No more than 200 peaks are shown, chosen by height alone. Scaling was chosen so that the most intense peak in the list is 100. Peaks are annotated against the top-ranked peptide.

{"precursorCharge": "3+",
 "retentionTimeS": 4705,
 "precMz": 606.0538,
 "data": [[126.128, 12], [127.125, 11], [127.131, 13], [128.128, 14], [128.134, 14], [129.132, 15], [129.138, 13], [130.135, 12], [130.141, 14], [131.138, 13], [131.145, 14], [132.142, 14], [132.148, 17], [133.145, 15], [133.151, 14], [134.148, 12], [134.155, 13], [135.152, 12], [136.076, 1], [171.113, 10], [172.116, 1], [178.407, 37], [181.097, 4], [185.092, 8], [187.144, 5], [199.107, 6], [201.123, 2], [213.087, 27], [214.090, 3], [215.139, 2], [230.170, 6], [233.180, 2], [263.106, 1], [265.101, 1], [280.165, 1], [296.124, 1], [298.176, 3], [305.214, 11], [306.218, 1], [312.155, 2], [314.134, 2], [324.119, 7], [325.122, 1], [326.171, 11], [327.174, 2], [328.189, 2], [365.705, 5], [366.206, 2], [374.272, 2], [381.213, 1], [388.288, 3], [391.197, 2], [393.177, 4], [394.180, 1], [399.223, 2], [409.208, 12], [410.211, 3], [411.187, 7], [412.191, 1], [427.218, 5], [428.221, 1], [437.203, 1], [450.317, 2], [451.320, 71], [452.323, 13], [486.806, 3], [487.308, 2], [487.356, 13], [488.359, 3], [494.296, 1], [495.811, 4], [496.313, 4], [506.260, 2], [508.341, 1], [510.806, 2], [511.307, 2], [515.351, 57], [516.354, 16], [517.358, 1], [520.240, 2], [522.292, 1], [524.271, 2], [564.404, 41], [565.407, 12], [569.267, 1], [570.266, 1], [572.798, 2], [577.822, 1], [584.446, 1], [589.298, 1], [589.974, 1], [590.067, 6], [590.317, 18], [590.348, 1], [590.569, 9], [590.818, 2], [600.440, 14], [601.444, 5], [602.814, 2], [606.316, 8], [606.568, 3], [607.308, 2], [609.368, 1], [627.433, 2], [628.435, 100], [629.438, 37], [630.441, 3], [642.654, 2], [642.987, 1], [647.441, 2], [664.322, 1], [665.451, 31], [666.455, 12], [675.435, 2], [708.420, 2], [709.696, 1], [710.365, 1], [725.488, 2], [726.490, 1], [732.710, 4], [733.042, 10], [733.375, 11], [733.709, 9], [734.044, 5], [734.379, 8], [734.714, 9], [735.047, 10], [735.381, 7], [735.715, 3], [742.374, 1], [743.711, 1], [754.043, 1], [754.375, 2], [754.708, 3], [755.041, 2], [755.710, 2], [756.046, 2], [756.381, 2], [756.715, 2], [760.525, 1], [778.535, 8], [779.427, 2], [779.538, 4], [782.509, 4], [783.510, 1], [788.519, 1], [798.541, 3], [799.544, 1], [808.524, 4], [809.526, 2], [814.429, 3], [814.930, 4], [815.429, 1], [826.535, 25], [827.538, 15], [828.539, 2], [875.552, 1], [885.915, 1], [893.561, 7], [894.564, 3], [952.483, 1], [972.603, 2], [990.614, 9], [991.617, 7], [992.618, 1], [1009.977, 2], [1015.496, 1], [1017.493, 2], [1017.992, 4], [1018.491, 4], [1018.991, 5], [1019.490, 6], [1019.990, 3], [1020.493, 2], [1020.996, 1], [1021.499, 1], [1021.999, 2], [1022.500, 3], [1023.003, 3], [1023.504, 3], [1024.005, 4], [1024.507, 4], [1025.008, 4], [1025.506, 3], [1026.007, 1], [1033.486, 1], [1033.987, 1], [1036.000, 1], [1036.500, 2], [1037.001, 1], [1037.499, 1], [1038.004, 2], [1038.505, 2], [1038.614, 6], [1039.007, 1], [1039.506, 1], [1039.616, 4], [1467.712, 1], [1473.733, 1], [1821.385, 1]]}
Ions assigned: y1 +K[+304.2071] = 451.320; y2 +L = 564.404; y3 +T = 665.451; y4 +L = 778.535; y5 +D = 893.561; y6 +P = 990.614; y6^2 = 495.811; b2 +[+304.2071]-PL = 515.351; b3 +L = 628.435; b4 +P = 725.488; b5 +T = 826.535; b7 +PD = 1038.614; y3-18 = 647.441; y4-18 = 760.525; y5-18 = 875.552; y6-18 = 972.603; y6-18^2 = 486.806; b5-18 = 808.524; a1 = 374.272; a2 = 487.356; a3 = 600.440; a5 = 798.541; int. PT-28 = 171.113; int. PT-18 = 181.097; int. PD-28 = 185.092; int. LT-28 = 187.144; int. PT = 199.107; int. PD = 213.087; int. LT = 215.139; int. TPD-18 = 296.124; int. TPD = 314.134; int. PDL = 326.171; int. PTPD = 411.187; int. TPDL = 427.218; int. PTPDL = 524.271; intact tag = 305.214; reporter = 126.128; reporter = 127.125; reporter = 127.131; reporter = 128.128; reporter = 128.134; reporter = 129.132; reporter = 129.138; reporter = 130.135; reporter = 130.141; reporter = 131.138; reporter = 131.145; reporter = 132.142; reporter = 132.148; reporter = 133.145; reporter = 133.151; reporter = 134.148; reporter = 134.155; reporter = 135.152; int. PT-28 iso1 = 172.116; int. PD iso1 = 214.090; intact tag iso1 = 306.218; int. PDL iso1 = 327.174; int. PTPD iso1 = 412.191; int. TPDL iso1 = 428.221; y1 iso1 = 452.323; y6-18^2 iso1 = 487.308; a2 iso1 = 488.359; y6^2 iso1 = 496.313; b2 iso1 = 516.354; b2 iso2 = 517.358; y2 iso1 = 565.407; a3 iso1 = 601.444; b3 iso1 = 629.438; b3 iso2 = 630.441; y3 iso1 = 666.455; b4 iso1 = 726.490; y4 iso1 = 779.538; a5 iso1 = 799.544; b5-18 iso1 = 809.526; b5 iso1 = 827.538; b5 iso2 = 828.539; y5 iso1 = 894.564; y6 iso1 = 991.617; y6 iso2 = 992.618; b7 iso1 = 1039.616
Putative IDs:
#1 [+304.2071]-PLLPTPDLTLK[+304.2071] (high)
Formula: C73[13C]14H148N14[15N]4O22
Share of listed intensity explained: 71%
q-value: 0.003
Neutral mass: 1815.140 Da

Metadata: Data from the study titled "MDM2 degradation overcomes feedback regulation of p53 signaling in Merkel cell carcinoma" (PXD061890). Sample: Homo sapiens. The proteins were cleaved with trypsin. Fragmentation by HCD; spectra measured on Orbitrap Fusion Lumos.